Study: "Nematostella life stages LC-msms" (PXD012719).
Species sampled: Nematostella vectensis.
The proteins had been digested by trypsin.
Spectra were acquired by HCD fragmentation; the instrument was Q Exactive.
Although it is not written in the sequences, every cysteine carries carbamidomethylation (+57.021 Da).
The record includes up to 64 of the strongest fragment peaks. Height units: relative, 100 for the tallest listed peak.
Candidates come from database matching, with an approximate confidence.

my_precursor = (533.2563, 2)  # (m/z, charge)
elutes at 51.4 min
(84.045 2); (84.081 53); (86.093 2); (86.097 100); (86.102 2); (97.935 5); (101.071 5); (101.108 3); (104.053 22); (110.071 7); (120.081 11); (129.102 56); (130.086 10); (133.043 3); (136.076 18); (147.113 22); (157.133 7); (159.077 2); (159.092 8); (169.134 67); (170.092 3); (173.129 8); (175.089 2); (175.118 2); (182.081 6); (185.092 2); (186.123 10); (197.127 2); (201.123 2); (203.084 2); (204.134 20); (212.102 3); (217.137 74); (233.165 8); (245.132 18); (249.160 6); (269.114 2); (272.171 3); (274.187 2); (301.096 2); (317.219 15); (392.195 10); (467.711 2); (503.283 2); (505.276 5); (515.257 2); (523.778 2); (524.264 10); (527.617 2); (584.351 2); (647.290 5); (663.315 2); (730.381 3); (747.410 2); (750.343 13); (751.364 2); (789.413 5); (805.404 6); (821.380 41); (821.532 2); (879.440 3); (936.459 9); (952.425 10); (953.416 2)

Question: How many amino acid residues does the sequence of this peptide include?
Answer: Its length is 10 residues.

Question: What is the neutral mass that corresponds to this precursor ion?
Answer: The neutral mass is 1064.498 Da, from (m/z − 1.00728) × 2.

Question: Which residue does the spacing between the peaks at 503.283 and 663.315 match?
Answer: The peaks are 160.032 apart, matching cysteine (C) with carbamidomethylation with residue mass 160.031.

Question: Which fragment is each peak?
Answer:
147.113 → y1 +K
317.219 → y3 +GI
503.283 → y5 +AD
663.315 → y6 +C
750.343 → y7 +S
821.380 → y8 +A
952.425 → y9 +M
245.132 → b2 +IM
129.102 → y1-H2O
130.086 → y1-NH3
467.711 → y9-H2O^2
217.137 → a2
159.077 → int(AS)
175.089 → int(MA-CO)
203.084 → int(MA)
84.081 → imm. K-NH3
86.097 → imm. L/I
101.108 → imm. K
104.053 → imm. M
133.043 → imm. C(cam)

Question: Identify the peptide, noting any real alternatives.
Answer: IMASCADGIK
How sure: 95%